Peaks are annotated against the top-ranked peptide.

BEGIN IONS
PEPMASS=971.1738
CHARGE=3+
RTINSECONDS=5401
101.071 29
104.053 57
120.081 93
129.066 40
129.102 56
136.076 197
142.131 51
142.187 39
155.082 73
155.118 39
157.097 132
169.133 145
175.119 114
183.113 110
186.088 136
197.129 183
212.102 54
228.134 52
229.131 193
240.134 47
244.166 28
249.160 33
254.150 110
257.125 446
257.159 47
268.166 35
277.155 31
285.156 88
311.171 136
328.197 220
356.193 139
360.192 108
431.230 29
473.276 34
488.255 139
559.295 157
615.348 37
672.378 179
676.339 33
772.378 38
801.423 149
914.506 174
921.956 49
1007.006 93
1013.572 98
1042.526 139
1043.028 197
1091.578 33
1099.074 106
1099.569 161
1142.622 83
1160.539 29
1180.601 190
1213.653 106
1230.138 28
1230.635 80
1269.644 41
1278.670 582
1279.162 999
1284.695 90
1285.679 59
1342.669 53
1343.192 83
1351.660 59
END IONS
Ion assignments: 101.071 internal GA-28, 104.053 imm M, 129.066 internal GA, 129.102 a2, 136.076 imm Y, 157.097 b2, 169.133 internal PV-28, 175.119 y1, 186.088 internal NA, 197.129 internal PV, 228.134 b3, 229.131 y2-17, 249.160 internal YL-28, 257.125 internal NAA, 257.159 a4, 268.166 internal APV, 277.155 internal YL, 285.156 b4, 328.197 a5, 356.193 b5, 360.192 internal PVY, 431.230 internal APVY, 473.276 internal PVYL, 488.255 y5, 559.295 y6, 615.348 internal PVYLAA, 672.378 y7, 801.423 y8, 914.506 y9, 921.956 y17(2+), 1007.006 y19(2+), 1013.572 y10, 1042.526 y20(2+), 1043.028 y20(2+) 13C, 1099.074 y21(2+), 1099.569 y21(2+) 13C, 1142.622 y11, 1180.601 y22(2+), 1213.653 y12, 1230.138 y23(2+), 1230.635 y23(2+) 13C, 1269.644 y24-18(2+), 1278.670 y24(2+), 1279.162 y24(2+) 13C, 1284.695 y13, 1351.660 b14
Best match: VGAGAPVYLAAVMEYLAAEVLELAGNAAR plus a sodium ion in place of a proton (+21.982 Da), site not determined
Assignment confidence: highly likely, 90%
Neutral mass: 2910.500 Da

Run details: Protease: trypsin. Spectra were acquired by HCD fragmentation; the instrument was Q Exactive Plus.